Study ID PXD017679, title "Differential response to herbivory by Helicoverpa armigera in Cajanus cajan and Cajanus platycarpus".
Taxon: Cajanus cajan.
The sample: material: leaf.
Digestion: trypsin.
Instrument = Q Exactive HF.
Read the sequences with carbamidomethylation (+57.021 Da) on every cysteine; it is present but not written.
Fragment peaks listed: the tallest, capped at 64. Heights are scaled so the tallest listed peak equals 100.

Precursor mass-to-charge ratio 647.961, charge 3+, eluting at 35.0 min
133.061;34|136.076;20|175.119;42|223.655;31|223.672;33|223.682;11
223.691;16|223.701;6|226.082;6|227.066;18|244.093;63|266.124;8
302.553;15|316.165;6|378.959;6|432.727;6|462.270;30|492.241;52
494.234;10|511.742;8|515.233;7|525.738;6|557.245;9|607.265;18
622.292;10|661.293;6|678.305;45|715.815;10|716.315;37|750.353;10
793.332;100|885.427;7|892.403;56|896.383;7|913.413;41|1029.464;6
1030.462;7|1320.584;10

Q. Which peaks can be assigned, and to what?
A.
  136.076 immonium Y
  175.119 y1+
  226.082 b2-H2O+
  227.066 b2-NH3+
  244.093 b2+
  266.124 internal HQ
  492.241 y4+
  494.234 b4+
  515.233 y9++
  525.738 b9++
  607.265 y5+
  622.292 b5+
  678.305 y6+
  715.815 y13-H2O++
  716.315 y13-NH3++
  750.353 b7+
  793.332 y7+
  885.427 a8+
  892.403 y8+
  896.383 b8-NH3+
  913.413 b8+
  1029.464 y9+
  1030.462 y9+ isotope
  1320.584 y12+

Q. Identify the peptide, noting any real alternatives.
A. DQIHQAGYHVDADTTDR (prob. 99%)

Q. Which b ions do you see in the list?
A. b2, b4, b5, b7, b8 and b9.

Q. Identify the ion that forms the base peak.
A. mz=793.332; ion=y7+; description=the last 7 residues (DADTTDR), charge 1+

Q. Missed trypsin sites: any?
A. Missed sites: 0.